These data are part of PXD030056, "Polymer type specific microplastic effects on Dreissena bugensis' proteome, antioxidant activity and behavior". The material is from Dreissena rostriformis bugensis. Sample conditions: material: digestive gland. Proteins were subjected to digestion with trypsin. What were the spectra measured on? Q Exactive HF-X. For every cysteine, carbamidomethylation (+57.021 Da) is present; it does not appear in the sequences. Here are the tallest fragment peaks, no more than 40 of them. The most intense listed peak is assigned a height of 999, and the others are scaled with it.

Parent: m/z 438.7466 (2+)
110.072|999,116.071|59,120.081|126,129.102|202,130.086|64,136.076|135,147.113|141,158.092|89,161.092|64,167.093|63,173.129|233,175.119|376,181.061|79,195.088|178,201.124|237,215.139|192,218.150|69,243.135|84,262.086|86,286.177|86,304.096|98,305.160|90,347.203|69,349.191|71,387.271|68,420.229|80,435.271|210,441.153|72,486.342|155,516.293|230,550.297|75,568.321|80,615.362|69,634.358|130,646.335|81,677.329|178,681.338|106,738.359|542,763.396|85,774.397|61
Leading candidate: IETLAMAK
Confidence in the match: very strong, 99%
Calculated mass: 875.4786 Da | Error: +0.0 ppm | Explained intensity: 24% | Cleavages seen: 6 of 7 | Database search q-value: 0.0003 | From protein: Testicular haploid expressed protein (DPMN_102590, A0A9D4LLL7) | Position in protein: 169-176 | Neutral mass: 875.479 Da
Fragment ions:
129.102	y1-H2O
130.086	y1-NH3
147.113	y1
201.124	y2-NH3
215.139	a2
218.150	y2
243.135	b2
286.177	internal-TLA
349.191	y3
420.229	y4
634.358	y6
763.396	y7